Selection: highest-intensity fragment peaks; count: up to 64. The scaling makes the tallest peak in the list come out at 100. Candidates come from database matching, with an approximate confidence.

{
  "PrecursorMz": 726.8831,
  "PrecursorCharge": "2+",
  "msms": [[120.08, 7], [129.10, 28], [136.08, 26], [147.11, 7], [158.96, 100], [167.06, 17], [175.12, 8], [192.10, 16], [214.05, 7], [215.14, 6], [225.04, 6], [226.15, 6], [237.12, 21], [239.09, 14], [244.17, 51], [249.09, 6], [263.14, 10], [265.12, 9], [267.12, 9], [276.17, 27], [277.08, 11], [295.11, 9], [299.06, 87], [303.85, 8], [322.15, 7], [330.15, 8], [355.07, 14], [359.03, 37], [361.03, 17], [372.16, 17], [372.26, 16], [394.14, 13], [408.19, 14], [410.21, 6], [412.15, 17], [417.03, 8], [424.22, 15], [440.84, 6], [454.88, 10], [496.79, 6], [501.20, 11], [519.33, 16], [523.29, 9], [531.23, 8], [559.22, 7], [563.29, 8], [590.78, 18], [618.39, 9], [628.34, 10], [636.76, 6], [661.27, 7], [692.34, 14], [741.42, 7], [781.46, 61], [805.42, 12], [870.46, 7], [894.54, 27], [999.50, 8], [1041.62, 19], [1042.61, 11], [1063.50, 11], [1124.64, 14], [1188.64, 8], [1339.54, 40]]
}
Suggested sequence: YTM[Oxidation]FIYVFKPK (confident, 99%)
Mods: oxidation on M3 | Elemental formula: C73H105N13O16S | Precursor mass error: -0.4 ppm | Bonds covered: 9 of 10 | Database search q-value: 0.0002 | Observed mass: 1451.752 Da
Marked peaks:
mz,ion
120.08,immonium F
129.10,y1-18
136.08,immonium Y
147.11,y1
226.15,y2-18
237.12,a2
244.17,y2
265.12,b2
372.26,y3
394.14,b3-18
408.19,internal M[Oxidation]FI
410.21,internal YVF
412.15,b3
424.22,internal FIY
519.33,y4
523.29,internal FIYV
531.23,a4
559.22,b4
618.39,y5
781.46,y6
894.54,y7
1124.64,y9-64
1188.64,y9

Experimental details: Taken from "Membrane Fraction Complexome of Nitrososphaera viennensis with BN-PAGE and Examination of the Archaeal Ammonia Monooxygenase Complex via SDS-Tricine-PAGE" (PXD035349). Taxonomy: Nitrososphaera viennensis EN76. Sample details: strain: EN76; material: membrane fraction; medium: freshwater medium with ammonium chloride and pyruvate; setting: continuous bioreactor culture; extract: n-dodecyl-beta-D-maltoside solubilised membrane proteins, gel bands. The proteins were cleaved with trypsin. The peptides were measured on Q Exactive HF. Where isotope peaks gave a fragment's charge, it was converted to its singly charged m/z.